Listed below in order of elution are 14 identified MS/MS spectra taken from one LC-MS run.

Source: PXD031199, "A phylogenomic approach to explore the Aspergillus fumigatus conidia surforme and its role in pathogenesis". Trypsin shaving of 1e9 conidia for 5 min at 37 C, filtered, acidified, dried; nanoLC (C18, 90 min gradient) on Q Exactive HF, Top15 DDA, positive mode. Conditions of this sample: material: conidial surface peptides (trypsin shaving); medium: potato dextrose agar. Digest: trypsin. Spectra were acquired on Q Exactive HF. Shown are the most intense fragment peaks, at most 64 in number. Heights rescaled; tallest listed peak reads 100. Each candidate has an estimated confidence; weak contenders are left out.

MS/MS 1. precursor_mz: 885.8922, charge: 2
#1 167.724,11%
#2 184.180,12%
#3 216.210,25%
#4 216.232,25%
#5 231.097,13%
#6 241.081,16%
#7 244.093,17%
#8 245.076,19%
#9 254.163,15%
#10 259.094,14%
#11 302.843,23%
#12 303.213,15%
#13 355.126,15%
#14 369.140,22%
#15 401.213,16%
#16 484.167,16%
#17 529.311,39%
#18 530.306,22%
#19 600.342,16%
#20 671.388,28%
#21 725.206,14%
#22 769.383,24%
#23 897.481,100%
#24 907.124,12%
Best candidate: EEQDEQDPEAAPERK (90%)
PTMs: none
Annotated peaks:
mz,ion
231.097,a2
241.081,b2-H2O
244.093,int. QD
245.076,int. DE
259.094,b2
303.213,y2
369.140,b3-H2O
484.167,b4-H2O
529.311,y4
600.342,y5
671.388,y6
897.481,y8

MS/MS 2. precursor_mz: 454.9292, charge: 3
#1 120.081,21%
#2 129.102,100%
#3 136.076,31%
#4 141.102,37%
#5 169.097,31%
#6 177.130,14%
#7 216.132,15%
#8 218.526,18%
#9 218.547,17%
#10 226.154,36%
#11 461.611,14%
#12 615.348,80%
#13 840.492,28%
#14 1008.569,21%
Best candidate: APSVPAPKPLTER (85%); alternatively something else (15%)
PTMs: none
Annotated peaks:
mz,ion
141.102,a2
169.097,b2
226.154,int. PK
615.348,y5
840.492,y7
1008.569,y9

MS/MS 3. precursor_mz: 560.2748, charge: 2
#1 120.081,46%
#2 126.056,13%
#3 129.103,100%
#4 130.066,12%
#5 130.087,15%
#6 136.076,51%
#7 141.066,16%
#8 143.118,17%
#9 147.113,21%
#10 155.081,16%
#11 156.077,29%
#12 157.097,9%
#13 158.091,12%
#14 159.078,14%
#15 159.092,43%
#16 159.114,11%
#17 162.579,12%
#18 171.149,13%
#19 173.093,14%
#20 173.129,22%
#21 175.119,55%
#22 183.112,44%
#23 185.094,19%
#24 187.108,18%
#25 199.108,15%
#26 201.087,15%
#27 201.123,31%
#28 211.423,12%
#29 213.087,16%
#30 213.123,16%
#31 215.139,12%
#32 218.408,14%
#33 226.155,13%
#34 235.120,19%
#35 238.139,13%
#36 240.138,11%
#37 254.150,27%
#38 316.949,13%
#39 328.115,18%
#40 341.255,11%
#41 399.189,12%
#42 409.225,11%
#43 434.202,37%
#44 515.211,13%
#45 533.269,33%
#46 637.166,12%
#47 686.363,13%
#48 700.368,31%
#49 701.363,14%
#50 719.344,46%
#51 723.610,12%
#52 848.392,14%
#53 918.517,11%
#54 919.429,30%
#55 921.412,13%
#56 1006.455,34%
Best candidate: ISAEWVSGDR (99%)
PTMs: none
Annotated peaks:
mz,ion
158.091,y1-NH3
159.092,immonium W
173.129,a2
175.119,y1
183.112,b2-H2O
201.123,b2
254.150,b3-H2O
434.202,y4
533.269,y5
719.344,y6
848.392,y7
919.429,y8
1006.455,y9

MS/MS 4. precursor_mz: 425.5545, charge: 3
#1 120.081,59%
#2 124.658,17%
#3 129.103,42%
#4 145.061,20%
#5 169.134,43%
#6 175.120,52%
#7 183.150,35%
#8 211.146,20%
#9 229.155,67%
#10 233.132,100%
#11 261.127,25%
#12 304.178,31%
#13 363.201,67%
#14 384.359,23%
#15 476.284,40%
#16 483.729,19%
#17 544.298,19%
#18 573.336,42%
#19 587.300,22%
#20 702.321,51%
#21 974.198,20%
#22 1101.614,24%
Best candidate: RFPADDPLTSR (99%)
PTMs: none
Annotated peaks:
mz,ion
120.081,immonium F
175.120,y1
183.150,int. PL-CO
211.146,int. PL
304.178,b2
363.201,y3
476.284,y4
573.336,y5
587.300,b5
702.321,b6

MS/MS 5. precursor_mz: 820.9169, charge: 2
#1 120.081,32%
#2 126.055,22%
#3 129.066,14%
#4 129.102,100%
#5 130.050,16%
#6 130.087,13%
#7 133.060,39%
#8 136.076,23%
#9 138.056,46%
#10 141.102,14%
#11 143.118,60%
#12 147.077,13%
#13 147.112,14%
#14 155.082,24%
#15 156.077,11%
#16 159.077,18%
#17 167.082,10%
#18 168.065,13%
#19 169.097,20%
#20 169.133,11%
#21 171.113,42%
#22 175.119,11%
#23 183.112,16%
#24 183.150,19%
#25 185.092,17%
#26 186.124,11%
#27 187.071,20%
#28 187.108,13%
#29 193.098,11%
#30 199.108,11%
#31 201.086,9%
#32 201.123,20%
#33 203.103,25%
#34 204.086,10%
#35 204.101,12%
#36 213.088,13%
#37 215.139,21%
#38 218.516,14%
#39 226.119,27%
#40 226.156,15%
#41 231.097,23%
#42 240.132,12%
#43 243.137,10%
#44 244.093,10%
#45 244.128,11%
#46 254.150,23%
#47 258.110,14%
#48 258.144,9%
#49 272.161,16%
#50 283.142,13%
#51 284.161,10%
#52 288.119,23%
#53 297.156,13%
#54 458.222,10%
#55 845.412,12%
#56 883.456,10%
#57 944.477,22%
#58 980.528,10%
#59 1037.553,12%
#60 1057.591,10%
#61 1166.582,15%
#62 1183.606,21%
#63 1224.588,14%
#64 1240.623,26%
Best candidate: AVTEGPAAVRDQLEAN (99%)
PTMs: none
Annotated peaks:
mz,ion
133.060,y1
143.118,a2
171.113,b2
187.071,y2-NH3
204.101,y2
226.119,int. GPA
240.132,int. PAA
254.150,b3-H2O
272.161,b3
288.119,int. TEG
297.156,int. GPAA
458.222,b5
845.412,y7
944.477,y8
1166.582,y11-NH3
1183.606,y11
1240.623,y12

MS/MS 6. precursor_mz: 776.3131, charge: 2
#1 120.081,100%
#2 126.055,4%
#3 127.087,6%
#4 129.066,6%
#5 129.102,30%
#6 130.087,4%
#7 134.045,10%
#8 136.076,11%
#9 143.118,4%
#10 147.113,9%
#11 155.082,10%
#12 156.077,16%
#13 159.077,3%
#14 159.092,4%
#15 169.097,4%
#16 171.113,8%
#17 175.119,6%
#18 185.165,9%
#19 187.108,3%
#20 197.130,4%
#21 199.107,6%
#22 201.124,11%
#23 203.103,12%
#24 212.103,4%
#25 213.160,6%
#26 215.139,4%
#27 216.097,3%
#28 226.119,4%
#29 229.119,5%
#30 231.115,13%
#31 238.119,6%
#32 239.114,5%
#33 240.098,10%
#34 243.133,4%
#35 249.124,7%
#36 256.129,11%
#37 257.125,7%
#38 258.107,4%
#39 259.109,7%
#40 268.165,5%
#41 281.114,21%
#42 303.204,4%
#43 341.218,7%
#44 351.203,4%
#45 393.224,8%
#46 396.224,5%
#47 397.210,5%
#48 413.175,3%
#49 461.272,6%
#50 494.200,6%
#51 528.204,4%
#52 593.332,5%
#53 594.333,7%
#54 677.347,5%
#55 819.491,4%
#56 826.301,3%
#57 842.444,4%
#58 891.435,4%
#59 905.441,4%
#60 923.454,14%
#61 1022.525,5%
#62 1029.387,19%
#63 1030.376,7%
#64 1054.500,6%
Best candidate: GPSGNDGGNSADIEFD (85%); alternatively something else (15%)
PTMs: none
Annotated peaks:
mz,ion
120.081,immonium F
127.087,a2
134.045,y1
155.082,b2
281.114,y2
413.175,b5
528.204,b6
826.301,b10-NH3
1029.387,b12

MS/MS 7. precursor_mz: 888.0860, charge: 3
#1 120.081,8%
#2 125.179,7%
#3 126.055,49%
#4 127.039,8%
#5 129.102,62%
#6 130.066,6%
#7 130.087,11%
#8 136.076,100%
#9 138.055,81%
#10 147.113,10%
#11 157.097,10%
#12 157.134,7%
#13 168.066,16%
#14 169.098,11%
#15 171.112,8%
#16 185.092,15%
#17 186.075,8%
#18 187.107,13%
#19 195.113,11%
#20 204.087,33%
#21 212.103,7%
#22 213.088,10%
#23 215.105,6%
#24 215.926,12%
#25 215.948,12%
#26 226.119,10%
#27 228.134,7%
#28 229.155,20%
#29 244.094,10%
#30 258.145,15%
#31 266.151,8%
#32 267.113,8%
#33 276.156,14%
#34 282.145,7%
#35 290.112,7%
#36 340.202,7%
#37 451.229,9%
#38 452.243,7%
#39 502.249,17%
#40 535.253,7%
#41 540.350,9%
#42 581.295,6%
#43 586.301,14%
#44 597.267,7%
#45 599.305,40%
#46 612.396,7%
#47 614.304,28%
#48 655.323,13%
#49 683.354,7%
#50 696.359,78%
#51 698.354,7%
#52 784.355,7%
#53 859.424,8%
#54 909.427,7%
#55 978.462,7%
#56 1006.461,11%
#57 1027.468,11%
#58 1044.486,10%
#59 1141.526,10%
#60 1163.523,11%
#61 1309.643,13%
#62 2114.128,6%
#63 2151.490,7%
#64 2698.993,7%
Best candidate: SPPPPPPQDGGYYPPAGQYPPPEEK (90%)
PTMs: none
Annotated peaks:
mz,ion
129.102,y1-H2O
130.066,y2-NH3²⁺
130.087,y1-NH3
136.076,immonium Y
147.113,y1
157.097,a2
185.092,b2
226.119,int. PAG
258.145,y2-H2O
266.151,int. PPA
276.156,y2
282.145,b3
451.229,int. PPAGQ
502.249,y4
535.253,int. PPPQD
581.295,y5-H2O
599.305,y5
655.323,y12²⁺
696.359,y6
859.424,y7
1027.468,b11
1044.486,y9
1309.643,y12

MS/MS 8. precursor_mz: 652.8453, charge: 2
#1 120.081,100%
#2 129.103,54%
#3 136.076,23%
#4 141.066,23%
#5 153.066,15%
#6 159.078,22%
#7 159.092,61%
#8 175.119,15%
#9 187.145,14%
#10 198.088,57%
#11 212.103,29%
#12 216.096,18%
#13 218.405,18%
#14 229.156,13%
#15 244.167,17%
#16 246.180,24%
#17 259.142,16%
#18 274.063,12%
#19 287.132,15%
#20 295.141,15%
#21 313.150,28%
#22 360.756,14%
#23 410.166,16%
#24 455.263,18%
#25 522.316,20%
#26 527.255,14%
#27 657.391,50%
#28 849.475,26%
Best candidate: GTGAFVDPNTVKV (85%); alternatively something else (15%)
PTMs: none | Protein match: Dihydrolipoyl dehydrogenase (ALT_4640, A0AAN4PIT5)
Annotated peaks:
mz,ion
120.081,immonium F
141.066,b2-H2O
159.078,b2
198.088,b3-H2O
212.103,int. PN
216.096,b3
229.156,y2-NH3
246.180,y2
287.132,b4
313.150,int. PNT
657.391,y6

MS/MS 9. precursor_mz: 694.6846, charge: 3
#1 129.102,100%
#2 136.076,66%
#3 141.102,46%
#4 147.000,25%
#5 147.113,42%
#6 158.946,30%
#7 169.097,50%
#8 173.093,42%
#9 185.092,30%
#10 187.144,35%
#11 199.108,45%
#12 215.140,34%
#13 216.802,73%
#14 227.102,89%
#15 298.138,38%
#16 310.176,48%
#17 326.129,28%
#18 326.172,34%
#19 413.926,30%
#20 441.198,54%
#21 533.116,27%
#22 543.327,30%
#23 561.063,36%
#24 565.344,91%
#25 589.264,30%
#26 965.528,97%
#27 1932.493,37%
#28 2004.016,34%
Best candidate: APEVDYTLNNPDTLTKYK (90%)
PTMs: none
Annotated peaks:
mz,ion
129.102,y1-H2O
136.076,immonium Y
141.102,a2
147.113,y1
169.097,b2
298.138,b3
310.176,y2
326.172,int. PEV
441.198,int. PEVD
965.528,y8

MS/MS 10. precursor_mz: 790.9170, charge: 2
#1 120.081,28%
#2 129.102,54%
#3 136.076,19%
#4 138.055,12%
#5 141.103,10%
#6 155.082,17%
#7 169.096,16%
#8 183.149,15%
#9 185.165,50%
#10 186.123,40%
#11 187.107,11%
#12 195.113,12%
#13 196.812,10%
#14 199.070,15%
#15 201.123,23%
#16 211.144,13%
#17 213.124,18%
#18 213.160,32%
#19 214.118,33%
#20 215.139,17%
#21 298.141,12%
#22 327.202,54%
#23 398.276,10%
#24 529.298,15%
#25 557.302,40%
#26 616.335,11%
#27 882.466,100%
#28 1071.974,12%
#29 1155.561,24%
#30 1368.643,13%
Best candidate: IVNVTGDPIDERGPV (90%)
PTMs: none | Protein match: ATP synthase subunit beta (ALT_6873, A0AAN4PNT8)
Annotated peaks:
mz,ion
155.082,int. GP
183.149,int. PI-CO
185.165,a2
186.123,int. VN-CO
201.123,int. VT
211.144,int. PI
213.160,b2
214.118,int. VN
215.139,y2
327.202,b3
557.302,y5
882.466,y8
1155.561,y11

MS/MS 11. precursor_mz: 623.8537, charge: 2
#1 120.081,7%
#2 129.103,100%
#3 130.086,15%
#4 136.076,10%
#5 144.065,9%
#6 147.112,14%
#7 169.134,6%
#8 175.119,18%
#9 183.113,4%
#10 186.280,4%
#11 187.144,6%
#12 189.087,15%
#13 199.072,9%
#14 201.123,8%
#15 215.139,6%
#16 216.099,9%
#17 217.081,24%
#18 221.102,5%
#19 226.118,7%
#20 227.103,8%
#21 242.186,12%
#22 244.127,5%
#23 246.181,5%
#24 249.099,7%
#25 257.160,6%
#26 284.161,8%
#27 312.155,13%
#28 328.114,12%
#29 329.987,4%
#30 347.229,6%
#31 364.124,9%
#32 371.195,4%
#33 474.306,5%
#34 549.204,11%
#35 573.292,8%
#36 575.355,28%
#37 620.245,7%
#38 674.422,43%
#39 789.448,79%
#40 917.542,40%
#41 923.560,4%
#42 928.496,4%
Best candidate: DTLKDVTSLVR (99%)
PTMs: none
Annotated peaks:
mz,ion
175.119,y1
183.113,int. VT-H2O
187.144,int. TL-CO
189.087,a2
199.072,b2-H2O
201.123,int. VT
215.139,int. TL
217.081,b2
242.186,int. LK
244.127,int. KD
257.160,y2-NH3
312.155,b3-H2O
474.306,y4
573.292,b5
575.355,y5
674.422,y6
789.448,y7
917.542,y8

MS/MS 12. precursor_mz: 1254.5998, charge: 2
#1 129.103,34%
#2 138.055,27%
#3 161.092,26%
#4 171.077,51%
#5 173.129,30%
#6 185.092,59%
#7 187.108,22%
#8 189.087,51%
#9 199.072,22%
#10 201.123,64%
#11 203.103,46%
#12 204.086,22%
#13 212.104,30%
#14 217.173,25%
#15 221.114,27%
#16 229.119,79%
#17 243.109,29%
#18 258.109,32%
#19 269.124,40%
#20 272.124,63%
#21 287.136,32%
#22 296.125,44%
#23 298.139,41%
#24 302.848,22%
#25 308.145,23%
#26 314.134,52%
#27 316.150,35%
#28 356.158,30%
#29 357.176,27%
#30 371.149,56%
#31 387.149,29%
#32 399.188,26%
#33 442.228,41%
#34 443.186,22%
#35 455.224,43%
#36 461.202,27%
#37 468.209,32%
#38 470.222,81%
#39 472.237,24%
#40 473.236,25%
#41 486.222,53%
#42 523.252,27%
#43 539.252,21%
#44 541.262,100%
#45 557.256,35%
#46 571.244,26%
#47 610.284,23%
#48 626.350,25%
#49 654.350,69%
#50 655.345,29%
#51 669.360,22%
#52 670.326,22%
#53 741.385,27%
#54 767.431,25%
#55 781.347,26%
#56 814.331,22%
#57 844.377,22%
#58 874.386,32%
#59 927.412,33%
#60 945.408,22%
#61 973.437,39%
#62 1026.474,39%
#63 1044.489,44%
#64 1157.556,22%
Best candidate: VESTSPSEGVAIIENQSSGQTVSTT (90%)
PTMs: none
Annotated peaks:
mz,ion
201.123,a2
203.103,y2-H2O
221.114,y2
229.119,b2
269.124,int. GQT-H2O
272.124,int. SPS
287.136,int. GQT
296.125,int. PSE-H2O
298.139,b3-H2O
308.145,y3
314.134,int. PSE
316.150,b3
357.176,int. IEN
399.188,b4-H2O
470.222,int. PSEGV
486.222,b5-H2O
541.262,int. PSEGVA
874.386,b9
973.437,b10
1026.474,b11-H2O
1044.489,b11
1157.556,b12

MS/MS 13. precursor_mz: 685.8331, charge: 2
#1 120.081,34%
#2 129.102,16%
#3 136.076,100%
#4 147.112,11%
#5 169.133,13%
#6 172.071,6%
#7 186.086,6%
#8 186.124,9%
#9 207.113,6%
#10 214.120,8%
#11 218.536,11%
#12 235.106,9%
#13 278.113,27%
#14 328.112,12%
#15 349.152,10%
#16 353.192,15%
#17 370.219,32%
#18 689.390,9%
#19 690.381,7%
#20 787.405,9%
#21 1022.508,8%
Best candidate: GGYAADFGDGSLLK (85%); alternatively something else (15%)
PTMs: none
Annotated peaks:
mz,ion
120.081,immonium F
129.102,y1-H2O
136.076,immonium Y
147.112,y1
207.113,int. YA-CO
235.106,int. YA
278.113,b3
349.152,b4
689.390,y7
1022.508,y10

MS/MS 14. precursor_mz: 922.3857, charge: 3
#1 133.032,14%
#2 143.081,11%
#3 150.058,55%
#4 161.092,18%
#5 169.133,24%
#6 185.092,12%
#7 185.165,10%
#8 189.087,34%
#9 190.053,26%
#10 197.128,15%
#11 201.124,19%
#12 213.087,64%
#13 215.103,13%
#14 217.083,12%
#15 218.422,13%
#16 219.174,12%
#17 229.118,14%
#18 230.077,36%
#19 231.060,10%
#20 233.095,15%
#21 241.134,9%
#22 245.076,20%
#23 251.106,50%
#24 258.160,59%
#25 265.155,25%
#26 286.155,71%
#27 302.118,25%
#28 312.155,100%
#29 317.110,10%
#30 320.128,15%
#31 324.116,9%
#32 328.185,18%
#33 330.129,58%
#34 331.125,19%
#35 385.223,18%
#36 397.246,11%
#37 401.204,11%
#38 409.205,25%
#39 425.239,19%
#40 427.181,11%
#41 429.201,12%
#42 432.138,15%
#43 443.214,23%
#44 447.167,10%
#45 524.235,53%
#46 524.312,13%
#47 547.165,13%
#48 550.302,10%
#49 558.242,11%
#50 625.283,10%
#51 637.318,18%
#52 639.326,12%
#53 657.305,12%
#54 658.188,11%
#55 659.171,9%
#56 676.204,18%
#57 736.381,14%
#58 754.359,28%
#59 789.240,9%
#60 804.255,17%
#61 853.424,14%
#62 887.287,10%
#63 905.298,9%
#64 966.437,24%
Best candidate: NDSDDEQTEDTPDPVDIVDDVLSTM (90%)
PTMs: none | Protein match: Uncharacterized protein (CNMCM8927_007681, A0AAN5YNG4)
Annotated peaks:
mz,ion
150.058,y1
230.077,b2
233.095,y2-H2O
251.106,y2
312.155,int. DPV
317.110,b3
320.128,y3-H2O
328.185,int. VDI
330.129,int. VDD
425.239,int. PVDI
427.181,int. DPVD
429.201,int. VDDV
432.138,b4
443.214,int. DIVD
524.235,int. PDPVD
524.312,int. PVDIV
547.165,b5
637.318,int. PDPVDI
658.188,b6-H2O
659.171,b6-NH3
676.204,b6
804.255,b7
887.287,b8-H2O
905.298,b8